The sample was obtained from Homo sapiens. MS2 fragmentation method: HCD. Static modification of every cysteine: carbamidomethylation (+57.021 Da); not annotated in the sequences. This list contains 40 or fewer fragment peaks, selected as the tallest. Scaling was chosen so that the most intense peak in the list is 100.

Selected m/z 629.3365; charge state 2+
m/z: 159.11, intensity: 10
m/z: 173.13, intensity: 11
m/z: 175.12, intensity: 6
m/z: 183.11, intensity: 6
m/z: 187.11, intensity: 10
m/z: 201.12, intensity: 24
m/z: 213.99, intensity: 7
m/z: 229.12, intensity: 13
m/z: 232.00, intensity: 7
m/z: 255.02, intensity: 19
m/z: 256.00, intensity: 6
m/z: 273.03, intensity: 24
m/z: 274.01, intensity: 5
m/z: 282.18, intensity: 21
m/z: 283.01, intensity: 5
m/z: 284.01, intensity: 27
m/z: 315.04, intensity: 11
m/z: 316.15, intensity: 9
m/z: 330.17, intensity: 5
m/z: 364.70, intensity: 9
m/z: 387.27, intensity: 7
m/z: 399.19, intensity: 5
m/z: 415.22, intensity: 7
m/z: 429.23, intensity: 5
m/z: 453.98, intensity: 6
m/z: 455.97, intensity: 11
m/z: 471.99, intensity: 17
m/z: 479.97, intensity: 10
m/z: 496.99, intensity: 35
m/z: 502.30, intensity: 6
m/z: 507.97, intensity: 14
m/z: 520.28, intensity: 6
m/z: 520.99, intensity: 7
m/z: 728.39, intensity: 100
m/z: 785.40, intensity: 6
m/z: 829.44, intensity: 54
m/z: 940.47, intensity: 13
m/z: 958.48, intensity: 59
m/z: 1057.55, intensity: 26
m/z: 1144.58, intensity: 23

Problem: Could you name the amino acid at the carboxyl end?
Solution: R, that is, arginine.

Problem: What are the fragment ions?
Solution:
175.12	y1 +R
387.27	y3 +VL
502.30	y4 +D
728.39	y6 +PQ[+0.9840]
364.70	y6^2+
829.44	y7 +T
415.22	y7^2+
958.48	y8 +E
1057.55	y9 +V
1144.58	y10 +S
201.12	b2 +IS
429.23	b4 +VE
940.47	y8-18
520.28	y9-18^2+
183.11	b2-18
282.18	b3-18
173.13	a2
159.11	SV-28 internal
187.11	SV internal
229.12	VE internal
316.15	SVE internal
330.17	VET internal

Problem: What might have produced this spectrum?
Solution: ISVETPQ[+0.9840]DVLR, very strong, 99%

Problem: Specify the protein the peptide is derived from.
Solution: Cell surface A33 antigen (GPA33, Q99795), residues 22 to 32.

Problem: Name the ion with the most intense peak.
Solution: At m/z 728.39: y6, corresponding to the last 6 residues (PQDVLR), charge 1+.